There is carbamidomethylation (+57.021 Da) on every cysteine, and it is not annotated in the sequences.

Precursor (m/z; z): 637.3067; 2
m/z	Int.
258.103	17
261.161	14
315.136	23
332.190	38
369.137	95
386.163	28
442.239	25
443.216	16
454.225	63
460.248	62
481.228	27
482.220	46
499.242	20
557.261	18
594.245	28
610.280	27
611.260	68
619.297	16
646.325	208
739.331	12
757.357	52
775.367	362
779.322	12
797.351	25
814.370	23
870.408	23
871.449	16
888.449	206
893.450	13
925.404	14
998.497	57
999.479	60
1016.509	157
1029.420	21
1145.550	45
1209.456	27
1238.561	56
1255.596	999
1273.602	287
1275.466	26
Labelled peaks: 332.190 [y(3)], 460.248 [y(4)], 646.325 [y(5)], 775.367 [y(6)], 888.449 [y(7)], 1016.509 [y(8)], 1145.550 [y(9)], 258.103 [b(2)], 386.163 [b(3)], 499.242 [b(4)], 814.370 [b(6)], 442.239 [y(4)-H2O], 757.357 [y(6)-H2O], 998.497 [y(8)-H2O], 999.479 [y(8)-NH3], 369.137 [b(3)-NH3], 482.220 [b(4)-NH3], 610.280 [b(5)-H2O], 611.260 [b(5)-NH3], 925.404 [b(7)-NH3], 1273.602 [prec]
Assignment: QEQIEWQANK
Estimated confidence: 99%
Other contenders: none found
Mods: none | Molecular formula: C55H84N16O19 | Mass error: -8.6 ppm | Observed mass: 1272.599 Da | Residues the ladder does not order: A8-K10

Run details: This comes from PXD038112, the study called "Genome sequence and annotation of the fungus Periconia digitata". This one is from Periconia digitata. For digestion, trypsin was used. Instrument = timsTOF Pro.